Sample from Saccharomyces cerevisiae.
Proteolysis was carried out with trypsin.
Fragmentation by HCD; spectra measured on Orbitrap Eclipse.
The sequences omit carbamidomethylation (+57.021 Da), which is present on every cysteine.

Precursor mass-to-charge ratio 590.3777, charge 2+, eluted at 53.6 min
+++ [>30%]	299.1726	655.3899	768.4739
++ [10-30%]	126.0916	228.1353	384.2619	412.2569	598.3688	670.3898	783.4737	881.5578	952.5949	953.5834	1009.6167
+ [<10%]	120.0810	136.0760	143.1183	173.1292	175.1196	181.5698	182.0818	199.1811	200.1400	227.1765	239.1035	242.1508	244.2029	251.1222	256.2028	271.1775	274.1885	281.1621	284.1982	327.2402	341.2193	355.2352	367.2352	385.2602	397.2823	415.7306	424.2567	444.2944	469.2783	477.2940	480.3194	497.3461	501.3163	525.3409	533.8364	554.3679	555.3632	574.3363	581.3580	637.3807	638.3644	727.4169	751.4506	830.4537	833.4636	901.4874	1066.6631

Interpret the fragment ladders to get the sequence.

With a charge of 2+, the precursor at m/z 590.3777 amounts to 1178.741 Da as a neutral molecule.

The y-ion series, read from the C-terminus, with a start of 19.018 (water plus a proton):
y1 175.1196: +156.1018 = R
y3 385.2602: +210.1406 = a mass that would fit L/I + P
y(n) 555.3632: +170.1030 = a mass that would fit A + V, or G + L/I
y(n) 670.3898: +115.0266 = D
y(n) 783.4737: +113.0839 = L/I
y(n) 953.5834: +170.1097 = a mass that would fit A + V, or G + L/I
y(n) 1066.6631: +113.0797 = L/I
Mass difference, last y ion to MH+: 113.09 = L/I

b series from the N-terminal end, starting value H+ (1.007):
b2 227.1765: +226.1692 = a mass that would fit L/I + L/I
b(n) 397.2823: +170.1058 = a mass that would fit A + V, or G + L/I

What the steps support is LL[170.1058 Da]LD[170.1030 Da][210.1406 Da]R; they leave the rest open. Any L could be I.

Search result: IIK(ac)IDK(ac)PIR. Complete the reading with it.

170.1058: K(ac), 170.106 by calculation
170.1030: K(ac), 170.106 by calculation
210.1406: PI, 210.137 by calculation
Its calculated mass is 1178.739 Da, and the precursor gives 1178.741.

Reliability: highly likely, 90%
Ions assigned: 126.0916 [Imm-K(ac)-NH3], 143.1183 [Imm-K(ac)], 175.1196 [y1], 199.1811 [a2], 227.1765 [b2], 271.1775 [y2-NH3], 385.2602 [y3], 397.2823 [b3], 477.2940 [y7++], 533.8364 [y8++], 555.3632 [y4], 670.3898 [y5], 783.4737 [y6], 953.5834 [y7], 1066.6631 [y8]